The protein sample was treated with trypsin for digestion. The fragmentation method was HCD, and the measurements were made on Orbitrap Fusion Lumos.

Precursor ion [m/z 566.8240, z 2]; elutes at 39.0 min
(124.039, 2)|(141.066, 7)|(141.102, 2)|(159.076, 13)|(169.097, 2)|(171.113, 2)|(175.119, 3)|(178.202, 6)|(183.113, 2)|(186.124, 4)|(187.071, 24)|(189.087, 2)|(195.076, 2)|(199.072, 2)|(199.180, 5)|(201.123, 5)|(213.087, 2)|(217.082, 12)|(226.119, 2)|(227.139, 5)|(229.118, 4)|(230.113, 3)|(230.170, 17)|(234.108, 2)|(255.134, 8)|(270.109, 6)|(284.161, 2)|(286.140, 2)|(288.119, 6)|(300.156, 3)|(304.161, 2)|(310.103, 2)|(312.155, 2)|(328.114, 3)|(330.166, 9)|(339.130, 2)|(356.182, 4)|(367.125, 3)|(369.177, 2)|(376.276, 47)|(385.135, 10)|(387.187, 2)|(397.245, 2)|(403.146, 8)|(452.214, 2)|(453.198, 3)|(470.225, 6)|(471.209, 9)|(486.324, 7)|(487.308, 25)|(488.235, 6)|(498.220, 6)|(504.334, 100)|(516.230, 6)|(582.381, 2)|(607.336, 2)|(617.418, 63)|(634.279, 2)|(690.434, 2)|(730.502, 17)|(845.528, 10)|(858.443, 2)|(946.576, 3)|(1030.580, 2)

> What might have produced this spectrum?
GETDLIQK(tmt)
Estimated confidence: high
Alternative assignments: nothing close

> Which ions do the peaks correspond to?
159.076 -> a2 | 187.071 -> b2 | 189.087 -> internal TD-CO | 199.072 -> internal TD-H2O | 201.123 -> internal DL-CO | 217.082 -> internal TD | 229.118 -> internal DL | 230.170 -> intact tag | 270.109 -> b3-H2O | 288.119 -> b3 | 312.155 -> internal TDL-H2O | 330.166 -> internal TDL | 376.276 -> y1 | 385.135 -> b4-H2O | 403.146 -> b4 | 486.324 -> y2-H2O | 487.308 -> y2-NH3 | 488.235 -> a5 | 498.220 -> b5-H2O | 504.334 -> y2 | 516.230 -> b5 | 617.418 -> y3 | 730.502 -> y4 | 845.528 -> y5 | 946.576 -> y6

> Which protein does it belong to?
Leucine-rich PPR motif-containing protein, mitochondrial (Lrpprc, Q6PB66), residues 868 to 875.

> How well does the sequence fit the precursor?
The theoretical value, m/z 566.8242, yields a relative error of -0.3 ppm.

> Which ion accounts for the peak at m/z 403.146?
m/z 403.146 is identified as b4, representing the first 4 residues (GETD), charge 1+.

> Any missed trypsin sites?
There are none.